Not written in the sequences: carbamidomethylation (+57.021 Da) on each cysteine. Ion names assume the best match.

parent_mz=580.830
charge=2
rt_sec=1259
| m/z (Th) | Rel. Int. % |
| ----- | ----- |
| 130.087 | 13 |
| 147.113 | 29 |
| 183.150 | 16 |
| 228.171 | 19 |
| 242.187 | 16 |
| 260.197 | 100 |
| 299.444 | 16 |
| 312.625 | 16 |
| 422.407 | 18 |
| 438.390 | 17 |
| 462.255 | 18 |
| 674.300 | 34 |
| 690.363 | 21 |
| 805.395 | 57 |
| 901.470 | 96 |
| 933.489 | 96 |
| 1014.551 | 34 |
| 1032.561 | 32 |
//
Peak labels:
- y2, 260.197
- b8, 901.470
- y8, 933.489
- y7, 805.395
- b9, 1014.551
- y9, 1032.561
- y1, 147.113
- y6, 690.363
- b2, 228.171
- y4, 462.255
- y2-H2O, 242.187
- y1-NH3, 130.087
Call: KVKDEVSDLK
Reliability: almost certain, 99%
Mods: none; Chemical formula: C50H89N13O18; Theoretical neutral mass: 1159.6449 Da; Explained intensity: 82%; Bond coverage: 7 of 9; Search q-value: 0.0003; Taxon: Mus musculus; Neutral mass: 1159.645 Da

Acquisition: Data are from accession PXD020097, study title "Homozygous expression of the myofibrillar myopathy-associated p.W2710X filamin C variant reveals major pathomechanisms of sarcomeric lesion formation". organism=Mus musculus. Sample conditions: material: soleus muscle fiber sarcoplasm, laser-microdissected; extract: tryptic digest. Protein cleavage by trypsin. Source instrument: Q Exactive.